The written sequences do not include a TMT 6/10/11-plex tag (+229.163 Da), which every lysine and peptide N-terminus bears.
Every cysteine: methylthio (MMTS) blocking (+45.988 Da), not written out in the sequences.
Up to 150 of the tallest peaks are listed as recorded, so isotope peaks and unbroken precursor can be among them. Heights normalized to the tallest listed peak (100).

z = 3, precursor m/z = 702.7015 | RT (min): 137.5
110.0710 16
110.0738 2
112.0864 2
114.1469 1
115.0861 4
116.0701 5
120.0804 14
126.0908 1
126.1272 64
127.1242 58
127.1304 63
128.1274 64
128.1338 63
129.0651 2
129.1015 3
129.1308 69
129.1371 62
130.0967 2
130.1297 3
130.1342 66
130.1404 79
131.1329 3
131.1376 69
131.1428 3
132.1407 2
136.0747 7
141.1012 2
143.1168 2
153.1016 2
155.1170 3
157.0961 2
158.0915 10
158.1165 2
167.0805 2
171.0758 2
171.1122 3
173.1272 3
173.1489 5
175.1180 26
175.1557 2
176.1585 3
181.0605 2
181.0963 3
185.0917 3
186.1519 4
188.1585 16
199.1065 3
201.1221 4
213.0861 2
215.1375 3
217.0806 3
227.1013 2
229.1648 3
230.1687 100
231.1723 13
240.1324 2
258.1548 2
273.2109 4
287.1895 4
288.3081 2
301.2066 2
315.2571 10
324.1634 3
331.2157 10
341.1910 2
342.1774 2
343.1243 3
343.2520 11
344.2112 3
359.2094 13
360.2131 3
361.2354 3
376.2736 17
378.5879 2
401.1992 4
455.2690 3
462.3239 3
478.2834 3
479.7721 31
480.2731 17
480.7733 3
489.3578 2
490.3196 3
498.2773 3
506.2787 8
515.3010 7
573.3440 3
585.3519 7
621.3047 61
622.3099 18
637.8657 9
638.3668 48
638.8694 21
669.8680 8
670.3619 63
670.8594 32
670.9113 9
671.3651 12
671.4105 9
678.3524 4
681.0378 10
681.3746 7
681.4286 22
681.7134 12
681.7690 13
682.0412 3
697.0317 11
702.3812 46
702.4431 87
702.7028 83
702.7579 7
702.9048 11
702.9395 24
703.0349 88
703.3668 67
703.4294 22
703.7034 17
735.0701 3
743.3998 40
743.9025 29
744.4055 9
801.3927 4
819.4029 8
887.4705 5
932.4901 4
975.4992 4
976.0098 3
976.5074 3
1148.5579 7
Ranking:
- EFDPTITDGSLSVPSRR, 99%
PTMs: only the fixed ones
Precursor mass error: -6.1 ppm
Intensity explained: 58%
Bond coverage: 9 of 16
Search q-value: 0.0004
Species: Rattus norvegicus
Precursor neutral mass: 2105.083 Da
Peak annotations:
230.1687 → tag ion
702.7028 → parent^3+
130.1404 → reporter ion
131.1376 → reporter ion
129.1308 → reporter ion
130.1342 → reporter ion
128.1274 → reporter ion
126.1272 → reporter ion
128.1338 → reporter ion
127.1304 → reporter ion
129.1371 → reporter ion
621.3047 → b3
127.1242 → reporter ion
743.3998 → y14^2+
479.7721 → y9^2+
743.9025 → y14^2+ isotope
175.1180 → y1
622.3099 → b3 isotope
480.2731 → y9^2+ isotope
120.0804 → immonium F
359.2094 → b1
231.1723 → tag ion isotope
697.0317 → parent-17^3+
158.0915 → y1-17
331.2157 → y2
744.4055 → y14^2+ 2nd isotope
819.4029 → b5
506.2787 → b2
1148.5579 → b8
515.3010 → y4
801.3927 → b5-18
932.4901 → b6
130.1297 → reporter ion
480.7733 → y9^2+ 2nd isotope
498.2773 → y4-17
131.1428 → reporter ion
360.2131 → b1 isotope
131.1329 → reporter ion
478.2834 → a2
132.1407 → reporter ion isotope
258.1548 → y4^2+
341.1910 → PSR internal
112.0864 → immonium R-17

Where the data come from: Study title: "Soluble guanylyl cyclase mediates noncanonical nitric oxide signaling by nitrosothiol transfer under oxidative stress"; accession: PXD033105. The study covers Mus musculus and Rattus norvegicus. The proteins underwent trypsin digestion. Measured on Q Exactive HF.